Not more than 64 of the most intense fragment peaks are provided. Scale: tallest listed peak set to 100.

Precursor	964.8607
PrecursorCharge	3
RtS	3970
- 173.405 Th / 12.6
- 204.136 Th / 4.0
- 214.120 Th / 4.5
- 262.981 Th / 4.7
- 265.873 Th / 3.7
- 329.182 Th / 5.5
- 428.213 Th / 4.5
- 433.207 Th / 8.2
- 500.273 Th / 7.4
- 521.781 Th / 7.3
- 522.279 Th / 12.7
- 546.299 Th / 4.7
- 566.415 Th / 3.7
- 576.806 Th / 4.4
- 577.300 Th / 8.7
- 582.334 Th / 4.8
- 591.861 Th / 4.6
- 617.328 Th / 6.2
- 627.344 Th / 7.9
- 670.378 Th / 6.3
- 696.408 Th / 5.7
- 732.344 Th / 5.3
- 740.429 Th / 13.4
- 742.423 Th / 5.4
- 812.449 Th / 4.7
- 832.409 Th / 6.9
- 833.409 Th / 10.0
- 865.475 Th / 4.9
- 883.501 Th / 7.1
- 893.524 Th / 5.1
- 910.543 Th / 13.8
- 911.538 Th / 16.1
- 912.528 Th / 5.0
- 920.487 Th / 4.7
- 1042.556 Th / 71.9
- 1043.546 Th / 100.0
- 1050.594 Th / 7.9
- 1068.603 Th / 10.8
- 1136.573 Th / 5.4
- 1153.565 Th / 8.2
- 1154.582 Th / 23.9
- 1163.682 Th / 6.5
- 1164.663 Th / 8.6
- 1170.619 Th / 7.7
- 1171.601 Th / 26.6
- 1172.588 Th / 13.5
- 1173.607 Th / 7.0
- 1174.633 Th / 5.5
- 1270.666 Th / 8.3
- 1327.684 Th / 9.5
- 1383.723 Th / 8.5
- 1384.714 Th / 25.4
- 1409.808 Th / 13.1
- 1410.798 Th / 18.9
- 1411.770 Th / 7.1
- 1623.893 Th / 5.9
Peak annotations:
* 204.136 = y2
* 214.120 = VGG internal
* 329.182 = SQL internal
* 433.207 = y4
* 522.279 = y10++
* 546.299 = y5
* 577.300 = y11-H2O++
* 617.328 = y6
* 627.344 = b6
* 732.344 = y7
* 740.429 = b7
* 833.409 = y8
* 865.475 = y26+++
* 893.524 = b9-NH3
* 910.543 = b9
* 1043.546 = y10
* 1050.594 = b11-H2O
* 1068.603 = b11
* 1153.565 = y11-H2O
* 1154.582 = y11-NH3
* 1163.682 = b12-H2O
* 1164.663 = b12-NH3
* 1171.601 = y11
* 1270.666 = y12
* 1327.684 = y13
* 1384.714 = y14
* 1409.808 = b14
Sequences that fit: {"LGQSQLLGLGTILDVGGVQPLTN(deam)ALNDGK": "95%"}
Modified residues: deamidation on N23; Chemical formula: C126H214N34O43; Cleavages seen: 17 of 28; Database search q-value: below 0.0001; Protein match: D-alanyl-D-alanine carboxypeptidase (FEAC_08450, A0A0D8FWD0); Position in protein: 289-317; Species: Ferrimicrobium acidiphilum

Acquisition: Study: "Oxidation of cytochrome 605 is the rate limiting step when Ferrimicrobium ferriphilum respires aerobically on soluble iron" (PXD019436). The sample derives from Ferrimicrobium acidiphilum DSM 19497. Conditions of this sample: strain: DSM 19497; material: cells. The enzyme used for digestion was trypsin. Spectra from Orbitrap Fusion, fragmentation method HCD.